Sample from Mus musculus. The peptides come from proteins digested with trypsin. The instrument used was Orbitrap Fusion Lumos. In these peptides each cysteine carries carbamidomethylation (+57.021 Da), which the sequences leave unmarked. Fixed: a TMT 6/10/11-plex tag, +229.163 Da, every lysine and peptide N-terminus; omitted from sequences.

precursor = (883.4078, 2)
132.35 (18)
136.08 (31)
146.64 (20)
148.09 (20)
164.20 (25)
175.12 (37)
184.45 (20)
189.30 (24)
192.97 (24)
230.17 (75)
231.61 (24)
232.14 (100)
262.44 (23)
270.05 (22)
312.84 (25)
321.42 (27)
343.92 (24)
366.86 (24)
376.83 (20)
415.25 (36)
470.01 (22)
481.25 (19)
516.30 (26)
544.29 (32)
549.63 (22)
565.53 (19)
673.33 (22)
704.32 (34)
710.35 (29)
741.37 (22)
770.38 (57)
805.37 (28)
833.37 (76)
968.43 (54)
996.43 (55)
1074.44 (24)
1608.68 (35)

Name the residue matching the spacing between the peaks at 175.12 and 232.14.
A residue mass of 57.02, that of glycine (G), matches the observed gap of 57.02.

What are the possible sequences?
GQECEYPPTQDGR 99%

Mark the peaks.
136.08 = Imm-Y, 175.12 = y1, 230.17 = intact tag, 232.14 = y2, 415.25 = b2, 516.30 = a3, 544.29 = b3, 673.33 = y6, 704.32 = b4, 770.38 = y7, 805.37 = a5, 833.37 = b5, 968.43 = a6, 996.43 = b6

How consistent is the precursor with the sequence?
The error is +4.0 ppm relative to the theoretical m/z of 883.4043.